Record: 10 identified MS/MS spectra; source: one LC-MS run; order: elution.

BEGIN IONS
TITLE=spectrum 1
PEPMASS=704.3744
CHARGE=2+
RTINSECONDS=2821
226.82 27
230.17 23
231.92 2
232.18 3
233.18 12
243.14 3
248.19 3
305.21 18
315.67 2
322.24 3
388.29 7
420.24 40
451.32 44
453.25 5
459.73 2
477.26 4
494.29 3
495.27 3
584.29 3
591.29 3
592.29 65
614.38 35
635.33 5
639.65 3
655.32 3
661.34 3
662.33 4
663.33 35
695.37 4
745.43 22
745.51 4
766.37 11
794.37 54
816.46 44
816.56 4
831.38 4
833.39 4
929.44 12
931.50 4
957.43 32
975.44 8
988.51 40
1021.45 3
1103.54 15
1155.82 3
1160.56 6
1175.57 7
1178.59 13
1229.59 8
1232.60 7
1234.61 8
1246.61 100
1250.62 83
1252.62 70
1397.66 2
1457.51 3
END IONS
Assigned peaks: 451.32 -> y1 | 614.38 -> y2 | 745.43 -> y3 | 816.46 -> y4 | 988.51 -> y6 | 420.24 -> b1 | 477.26 -> b2 | 592.29 -> b3 | 663.33 -> b4 | 794.37 -> b5 | 957.43 -> b6 | 635.33 -> a4 | 766.37 -> a5 | 929.44 -> a6 | 695.37 -> prec-H2O++ | 305.21 -> tag ion
Suggested sequence: (tmtpro)-DGDAMYK(tmtpro)
Conf.: 99%
Modifications: a TMTpro tag on the N-terminus and a TMTpro tag on K7; Molecular formula: C49[13C]14H100N10[15N]4O19S; Backbone bonds with an ion: 6 of 6

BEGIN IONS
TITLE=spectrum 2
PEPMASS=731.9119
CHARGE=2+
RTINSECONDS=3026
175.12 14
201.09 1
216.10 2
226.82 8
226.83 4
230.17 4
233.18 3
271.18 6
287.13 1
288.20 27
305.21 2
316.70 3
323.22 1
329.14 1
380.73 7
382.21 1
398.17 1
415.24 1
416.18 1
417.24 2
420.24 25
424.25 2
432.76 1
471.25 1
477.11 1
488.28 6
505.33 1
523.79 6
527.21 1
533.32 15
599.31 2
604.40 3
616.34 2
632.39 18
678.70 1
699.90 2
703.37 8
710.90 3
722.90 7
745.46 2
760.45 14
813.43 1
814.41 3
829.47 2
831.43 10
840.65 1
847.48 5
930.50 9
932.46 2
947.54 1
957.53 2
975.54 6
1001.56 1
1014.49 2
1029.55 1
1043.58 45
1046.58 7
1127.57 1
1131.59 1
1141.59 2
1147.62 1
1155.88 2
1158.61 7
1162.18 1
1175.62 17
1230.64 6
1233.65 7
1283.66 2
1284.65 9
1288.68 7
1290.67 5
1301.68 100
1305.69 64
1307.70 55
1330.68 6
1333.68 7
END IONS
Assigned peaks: 175.12 -> y1 | 288.20 -> y2 | 417.24 -> y3 | 488.28 -> y4 | 616.34 -> y5 | 703.37 -> y6 | 831.43 -> y7 | 930.50 -> y8 | 1043.58 -> y9 | 420.24 -> b1 | 533.32 -> b2 | 632.39 -> b3 | 760.45 -> b4 | 847.48 -> b5 | 975.54 -> b6 | 1046.58 -> b7 | 1175.62 -> b8 | 271.18 -> y2-NH3 | 471.25 -> y4-NH3 | 599.31 -> y5-NH3 | 813.43 -> y7-H2O | 814.41 -> y7-NH3 | 829.47 -> b5-H2O | 957.53 -> b6-H2O | 1029.55 -> b7-NH3 | 505.33 -> a2 | 604.40 -> a3 | 947.54 -> a6 | 1147.62 -> a8 | 722.90 -> prec-H2O++ | 201.09 -> int(AE) | 216.10 -> int(QS) | 287.13 -> int(SQA) | 329.14 -> int(QAE) | 416.18 -> int(SQAE) | 305.21 -> tag ion
Suggested sequence: (tmtpro)-DLVQSQAEIR
Conf.: 99%
Modifications: a TMTpro tag on the N-terminus; Molecular formula: C56[13C]7H108N16[15N]2O21; Backbone bonds with an ion: 9 of 9

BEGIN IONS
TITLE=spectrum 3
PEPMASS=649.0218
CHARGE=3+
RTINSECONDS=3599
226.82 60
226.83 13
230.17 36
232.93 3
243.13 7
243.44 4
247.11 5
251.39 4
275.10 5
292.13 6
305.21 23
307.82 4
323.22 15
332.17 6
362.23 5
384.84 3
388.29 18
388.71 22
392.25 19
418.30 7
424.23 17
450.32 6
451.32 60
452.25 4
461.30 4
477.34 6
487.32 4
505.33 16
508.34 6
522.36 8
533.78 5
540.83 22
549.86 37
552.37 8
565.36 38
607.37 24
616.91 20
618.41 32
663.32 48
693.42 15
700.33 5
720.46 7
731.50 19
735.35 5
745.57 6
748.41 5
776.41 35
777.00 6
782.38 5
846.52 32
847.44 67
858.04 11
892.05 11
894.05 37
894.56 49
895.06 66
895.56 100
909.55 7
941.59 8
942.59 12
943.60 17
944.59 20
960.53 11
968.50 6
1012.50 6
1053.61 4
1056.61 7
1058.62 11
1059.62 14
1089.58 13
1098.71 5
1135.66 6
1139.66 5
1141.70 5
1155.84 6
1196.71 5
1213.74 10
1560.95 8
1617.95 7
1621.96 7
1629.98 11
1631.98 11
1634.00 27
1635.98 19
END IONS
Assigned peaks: 451.32 -> y1 | 565.36 -> y2 | 693.42 -> y3 | 362.23 -> b1 | 663.32 -> b4 | 776.41 -> b5 | 847.44 -> b6 | 960.53 -> b7 | 1089.58 -> b8 | 968.50 -> y5-NH3 | 748.41 -> a5 | 305.21 -> tag ion
Suggested sequence: (tmtpro)-GGEDLALEYQNK(tmtpro)
Conf.: 99%
Modifications: a TMTpro tag on the N-terminus and a TMTpro tag on K12; Molecular formula: C73[13C]14H139N17[15N]4O28; Backbone bonds with an ion: 9 of 11
Looks chimeric with: (tmtpro)-SILIDK(tmtpro)NTK(tmtpro), 3+, precursor 648.75. Ions: 505.33 -> b2 | 552.37 -> y2 | 618.41 -> b3 | 846.52 -> b5 | 1098.71 -> y4 | 1213.74 -> y5

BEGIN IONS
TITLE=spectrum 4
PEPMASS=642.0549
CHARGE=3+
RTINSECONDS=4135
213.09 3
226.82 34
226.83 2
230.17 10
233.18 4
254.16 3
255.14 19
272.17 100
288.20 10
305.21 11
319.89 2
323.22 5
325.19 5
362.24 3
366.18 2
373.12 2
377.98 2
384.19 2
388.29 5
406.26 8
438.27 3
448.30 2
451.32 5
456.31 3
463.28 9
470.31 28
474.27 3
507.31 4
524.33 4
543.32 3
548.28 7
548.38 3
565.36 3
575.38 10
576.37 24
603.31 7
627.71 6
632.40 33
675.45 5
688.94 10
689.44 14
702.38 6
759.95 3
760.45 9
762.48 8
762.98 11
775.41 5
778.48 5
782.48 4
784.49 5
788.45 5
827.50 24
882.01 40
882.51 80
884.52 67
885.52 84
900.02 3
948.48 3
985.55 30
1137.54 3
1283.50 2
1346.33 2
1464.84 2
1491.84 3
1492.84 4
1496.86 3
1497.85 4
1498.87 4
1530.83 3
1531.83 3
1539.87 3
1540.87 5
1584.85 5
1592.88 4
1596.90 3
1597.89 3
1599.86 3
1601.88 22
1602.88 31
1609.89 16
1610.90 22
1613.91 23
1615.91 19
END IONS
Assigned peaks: 272.17 -> y2 | 548.28 -> y4 | 775.41 -> y6 | 985.55 -> y8 | 759.95 -> y10++ | 406.26 -> b1 | 507.31 -> b2 | 470.31 -> b3++ | 575.38 -> b5++ | 632.40 -> b6++ | 688.94 -> b7++ | 762.48 -> b8++ | 254.16 -> y2-H2O | 255.14 -> y2-NH3 | 384.19 -> y3-NH3 | 325.19 -> int(PLN) | 438.27 -> int(PLNI) | 305.21 -> tag ion | 689.44 -> b7++ iso1 | 762.98 -> b8++ iso1
Suggested sequence: (tmtpro)-TTK(tmtpro)PLNIFEPR
Conf.: 99%
Modifications: a TMTpro tag on the N-terminus and a TMTpro tag on K3; Molecular formula: C76[13C]14H148N18[15N]4O23; Backbone bonds with an ion: 8 of 10

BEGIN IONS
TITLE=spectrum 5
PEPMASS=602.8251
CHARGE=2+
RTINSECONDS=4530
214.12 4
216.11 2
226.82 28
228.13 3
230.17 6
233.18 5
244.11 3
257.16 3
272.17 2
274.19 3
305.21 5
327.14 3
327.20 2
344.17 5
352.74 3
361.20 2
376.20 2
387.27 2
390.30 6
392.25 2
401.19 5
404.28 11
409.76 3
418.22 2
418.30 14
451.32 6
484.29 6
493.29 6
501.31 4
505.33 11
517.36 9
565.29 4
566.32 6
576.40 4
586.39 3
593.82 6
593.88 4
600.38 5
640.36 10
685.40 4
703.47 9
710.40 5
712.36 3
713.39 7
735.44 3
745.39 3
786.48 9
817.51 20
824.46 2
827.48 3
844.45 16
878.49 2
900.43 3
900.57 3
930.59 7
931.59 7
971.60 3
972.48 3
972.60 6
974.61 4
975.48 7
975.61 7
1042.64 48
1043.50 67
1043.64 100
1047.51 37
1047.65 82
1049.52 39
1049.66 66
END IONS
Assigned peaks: 361.20 -> y2 | 418.22 -> y3 | 565.29 -> y4 | 712.36 -> y5 | 392.25 -> b1 | 493.29 -> b2 | 640.36 -> b3 | 844.45 -> b5 | 344.17 -> y2-NH3 | 401.19 -> y3-NH3 | 593.82 -> prec-H2O++ | 305.21 -> tag ion
Suggested sequence: (tmtpro)-STFFGWR
Conf.: 90%
Modifications: a TMTpro tag on the N-terminus; Molecular formula: C52[13C]7H82N12[15N]2O13; Backbone bonds with an ion: 5 of 6
Looks chimeric with: (tmtpro)-LSVVNLVR, 2+, precursor 602.39. Ions: 274.19 -> y2 | 387.27 -> y3 | 501.31 -> y4 | 505.33 -> b2 | 600.38 -> y5 | 703.47 -> b4 | 786.48 -> y7 | 817.51 -> b5 | 930.59 -> b6

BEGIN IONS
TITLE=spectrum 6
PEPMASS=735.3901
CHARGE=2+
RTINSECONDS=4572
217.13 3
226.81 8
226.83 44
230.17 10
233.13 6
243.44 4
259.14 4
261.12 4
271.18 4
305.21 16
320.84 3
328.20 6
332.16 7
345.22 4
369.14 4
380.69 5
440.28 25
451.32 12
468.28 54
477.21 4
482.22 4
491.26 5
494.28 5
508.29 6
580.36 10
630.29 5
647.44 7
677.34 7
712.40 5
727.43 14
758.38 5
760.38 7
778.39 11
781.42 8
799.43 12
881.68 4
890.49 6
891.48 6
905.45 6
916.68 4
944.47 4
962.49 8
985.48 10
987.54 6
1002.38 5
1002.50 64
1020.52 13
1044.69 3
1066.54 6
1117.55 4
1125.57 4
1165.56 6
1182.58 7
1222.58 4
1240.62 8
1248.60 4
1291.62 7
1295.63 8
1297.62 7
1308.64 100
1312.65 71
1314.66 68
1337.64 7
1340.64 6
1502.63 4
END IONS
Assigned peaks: 345.22 -> y3 | 508.29 -> y4 | 758.38 -> y6 | 905.45 -> y7 | 1002.50 -> y8 | 468.28 -> b1 | 712.40 -> b3 | 799.43 -> b4 | 962.49 -> b5 | 1182.58 -> b7 | 271.18 -> y2-NH3 | 328.20 -> y3-NH3 | 491.26 -> y4-NH3 | 985.48 -> y8-NH3 | 781.42 -> b4-H2O | 440.28 -> a1 | 332.16 -> int(PFS) | 305.21 -> tag ion
Suggested sequence: (tmtpro)-YPFSYYGLR
Conf.: 99%
Modifications: a TMTpro tag on the N-terminus; Molecular formula: C66[13C]7H101N13[15N]2O17; Backbone bonds with an ion: 7 of 8

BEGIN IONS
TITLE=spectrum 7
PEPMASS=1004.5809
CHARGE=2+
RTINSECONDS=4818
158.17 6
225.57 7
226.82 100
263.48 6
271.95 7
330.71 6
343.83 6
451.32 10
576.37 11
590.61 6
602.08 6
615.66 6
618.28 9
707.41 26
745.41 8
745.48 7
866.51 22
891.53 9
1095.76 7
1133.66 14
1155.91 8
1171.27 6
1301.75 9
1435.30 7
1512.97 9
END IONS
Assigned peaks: 451.32 -> y1 | 866.51 -> y5 | 1133.66 -> y8 | 1301.75 -> y10 | 576.37 -> b3 | 707.41 -> b4
Suggested sequence: (tmtpro)-TGLMPAPGLPNGFK(tmtpro)
Conf.: 90%
Modifications: a TMTpro tag on the N-terminus and a TMTpro tag on K14; Molecular formula: C80[13C]14H152N18[15N]4O23S; Backbone bonds with an ion: 5 of 13

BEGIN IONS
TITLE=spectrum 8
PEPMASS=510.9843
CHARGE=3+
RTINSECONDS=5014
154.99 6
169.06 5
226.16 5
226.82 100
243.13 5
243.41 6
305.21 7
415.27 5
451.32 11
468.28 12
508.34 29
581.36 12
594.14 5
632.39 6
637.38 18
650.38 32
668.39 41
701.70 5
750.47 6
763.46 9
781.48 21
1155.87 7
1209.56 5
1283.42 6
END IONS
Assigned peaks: 451.32 -> y1 | 226.16 -> y1++ | 508.34 -> y2 | 637.38 -> y3 | 750.47 -> y4 | 468.28 -> b1 | 581.36 -> b2 | 668.39 -> b3 | 781.48 -> b4 | 650.38 -> b3-H2O | 763.46 -> b4-H2O | 243.13 -> int(LE) | 305.21 -> tag ion
Suggested sequence: (tmtpro)-YLSLLEGK(tmtpro)
Conf.: 99%
Modifications: a TMTpro tag on the N-terminus and a TMTpro tag on K8; Molecular formula: C59[13C]14H121N11[15N]4O19; Backbone bonds with an ion: 7 of 7

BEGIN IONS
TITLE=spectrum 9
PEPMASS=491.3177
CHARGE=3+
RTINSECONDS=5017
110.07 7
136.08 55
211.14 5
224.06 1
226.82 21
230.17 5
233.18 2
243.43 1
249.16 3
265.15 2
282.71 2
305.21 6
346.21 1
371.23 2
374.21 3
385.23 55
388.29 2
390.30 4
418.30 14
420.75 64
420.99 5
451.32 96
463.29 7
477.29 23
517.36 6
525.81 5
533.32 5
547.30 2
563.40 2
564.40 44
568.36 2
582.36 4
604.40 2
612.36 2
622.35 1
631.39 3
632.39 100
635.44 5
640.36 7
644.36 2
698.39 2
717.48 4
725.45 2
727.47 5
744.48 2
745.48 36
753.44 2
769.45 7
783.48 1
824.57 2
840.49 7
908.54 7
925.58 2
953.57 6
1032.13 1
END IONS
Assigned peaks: 451.32 -> y1 | 564.40 -> y2 | 282.71 -> y2++ | 727.47 -> y3 | 418.30 -> b1 | 517.36 -> b2 | 632.39 -> b3 | 745.48 -> b4 | 908.54 -> b5 | 390.30 -> a1 | 604.40 -> a3 | 717.48 -> a4 | 136.08 -> Y immonium | 305.21 -> tag ion
Suggested sequence: (tmtpro)-IVDLYLK(tmtpro)
Conf.: 95%
Modifications: a TMTpro tag on the N-terminus and a TMTpro tag on K7; Molecular formula: C58[13C]14H120N10[15N]4O17; Backbone bonds with an ion: 6 of 6

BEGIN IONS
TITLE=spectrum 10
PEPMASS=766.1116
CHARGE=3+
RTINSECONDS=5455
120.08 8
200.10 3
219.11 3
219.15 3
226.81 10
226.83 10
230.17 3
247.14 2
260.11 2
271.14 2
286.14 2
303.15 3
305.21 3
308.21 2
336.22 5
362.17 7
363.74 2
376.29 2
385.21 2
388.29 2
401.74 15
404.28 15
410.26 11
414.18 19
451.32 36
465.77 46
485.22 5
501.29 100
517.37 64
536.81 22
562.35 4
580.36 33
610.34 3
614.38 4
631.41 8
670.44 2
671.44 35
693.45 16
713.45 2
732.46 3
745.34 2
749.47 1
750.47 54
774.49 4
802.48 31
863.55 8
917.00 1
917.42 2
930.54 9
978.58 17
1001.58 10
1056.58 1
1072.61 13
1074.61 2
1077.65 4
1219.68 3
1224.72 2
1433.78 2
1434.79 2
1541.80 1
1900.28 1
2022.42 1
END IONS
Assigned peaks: 451.32 -> y1 | 580.36 -> y2 | 693.45 -> y3 | 750.47 -> y4 | 863.55 -> y5 | 978.58 -> y6 | 1077.65 -> y7 | 1224.72 -> y8 | 404.28 -> b1 | 517.37 -> b2 | 671.44 -> b4 | 802.48 -> b5 | 930.54 -> b6 | 1001.58 -> b7 | 1072.61 -> b8 | 1219.68 -> b9 | 1433.78 -> b11 | 562.35 -> y2-H2O | 732.46 -> y4-H2O | 376.29 -> a1 | 774.49 -> a5 | 200.10 -> int(QA) | 219.11 -> int(AF) | 219.15 -> int(FV-CO) | 247.14 -> int(FV) | 260.11 -> int(MQ) | 271.14 -> int(QAA) | 286.14 -> int(DIG) | 362.17 -> int(FVD) | 385.21 -> int(VDIG) | 414.18 -> int(PGMQ) | 485.22 -> int(PGMQA) | 120.08 -> F immonium | 305.21 -> tag ion | 1434.79 -> b11 iso1
Suggested sequence: (tmtpro)-VLPGMQAAFVDIGLEK(tmtpro)
Conf.: 99%
Modifications: a TMTpro tag on the N-terminus and a TMTpro tag on K16; Molecular formula: C93[13C]14H176N20[15N]4O28S; Backbone bonds with an ion: 14 of 15

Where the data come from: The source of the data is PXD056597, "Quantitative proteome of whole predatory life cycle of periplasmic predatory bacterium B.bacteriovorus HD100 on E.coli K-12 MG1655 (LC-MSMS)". Taxonomy: Bdellovibrio bacteriovorus HD100. Conditions of this sample: strain: HD100 and K-12 MG1655; material: cell pellet; genotype: wild type; medium: Ca/HEPES buffer. Cleaved with trypsin. The spectra were recorded on Orbitrap Fusion Lumos.